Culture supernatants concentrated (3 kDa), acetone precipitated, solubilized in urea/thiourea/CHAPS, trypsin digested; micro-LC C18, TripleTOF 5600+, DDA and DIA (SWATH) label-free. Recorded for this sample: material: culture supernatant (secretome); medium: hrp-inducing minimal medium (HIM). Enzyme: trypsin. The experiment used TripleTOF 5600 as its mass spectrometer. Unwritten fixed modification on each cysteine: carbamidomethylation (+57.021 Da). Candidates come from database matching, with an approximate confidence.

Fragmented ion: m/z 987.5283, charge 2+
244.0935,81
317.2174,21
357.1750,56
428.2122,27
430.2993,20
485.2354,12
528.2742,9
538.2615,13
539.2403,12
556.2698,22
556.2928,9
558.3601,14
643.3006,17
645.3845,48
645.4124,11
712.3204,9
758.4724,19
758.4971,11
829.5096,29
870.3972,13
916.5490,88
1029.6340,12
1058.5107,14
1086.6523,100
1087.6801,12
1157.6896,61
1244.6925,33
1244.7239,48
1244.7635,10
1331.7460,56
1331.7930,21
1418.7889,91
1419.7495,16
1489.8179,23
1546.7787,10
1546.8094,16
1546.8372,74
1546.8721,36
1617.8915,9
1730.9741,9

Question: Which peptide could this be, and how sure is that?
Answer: DQLAGASSSAGLSALSQLGIK
Confidence: secure
Other contenders: none found

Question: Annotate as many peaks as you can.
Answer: 317.22 y3, 430.30 y4, 558.36 y5, 645.38 y6, 758.47 y7, 829.51 y8, 916.55 y9, 1029.63 y10, 1086.65 y11, 1157.69 y12, 1244.72 y13, 1331.75 y14, 1418.79 y15, 1489.82 y16, 1546.84 y17, 1617.89 y18, 1730.97 y19, 244.09 b2, 357.18 b3, 428.21 b4, 485.24 b5, 556.27 b6, 643.30 b7, 1058.51 b12, 538.26 b6-H2O, 539.24 b6-NH3, 712.32 b8-H2O, 870.40 b10-H2O, 528.27 a6

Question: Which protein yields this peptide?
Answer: Flagellar hook-associated protein 2 (fliD, A0AAW4DSK9), residues 337 to 357.